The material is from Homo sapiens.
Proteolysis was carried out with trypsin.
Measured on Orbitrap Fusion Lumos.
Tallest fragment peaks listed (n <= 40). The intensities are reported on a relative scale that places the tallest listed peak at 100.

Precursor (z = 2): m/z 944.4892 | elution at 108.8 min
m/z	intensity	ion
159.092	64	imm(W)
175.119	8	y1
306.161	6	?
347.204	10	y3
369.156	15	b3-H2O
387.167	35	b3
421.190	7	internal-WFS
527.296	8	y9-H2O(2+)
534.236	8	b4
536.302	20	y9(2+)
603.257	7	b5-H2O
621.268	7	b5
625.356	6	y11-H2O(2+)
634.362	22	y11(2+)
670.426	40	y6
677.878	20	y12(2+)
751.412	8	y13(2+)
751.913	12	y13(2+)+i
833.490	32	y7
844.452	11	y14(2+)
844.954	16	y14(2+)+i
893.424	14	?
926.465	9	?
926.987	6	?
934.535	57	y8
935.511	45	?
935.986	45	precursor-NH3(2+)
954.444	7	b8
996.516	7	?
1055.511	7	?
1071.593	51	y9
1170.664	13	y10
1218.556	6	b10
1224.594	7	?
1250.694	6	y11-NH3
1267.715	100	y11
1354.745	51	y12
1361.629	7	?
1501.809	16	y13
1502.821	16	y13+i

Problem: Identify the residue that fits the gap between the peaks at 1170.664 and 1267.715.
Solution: That is a gap of 97.051, so it matches proline (P) (residue mass 97.053).

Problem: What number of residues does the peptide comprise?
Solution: The peptide has 16 residues.

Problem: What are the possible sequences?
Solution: EAWFSPVHTYPLLATR
ID confidence: 99%

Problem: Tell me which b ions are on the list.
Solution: b3, b4, b5, b8 and b10.

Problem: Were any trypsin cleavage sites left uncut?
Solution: Zero missed sites.

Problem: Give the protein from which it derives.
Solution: Beta-1-syntrophin (SNTB1, Q13884), residues 364 to 379.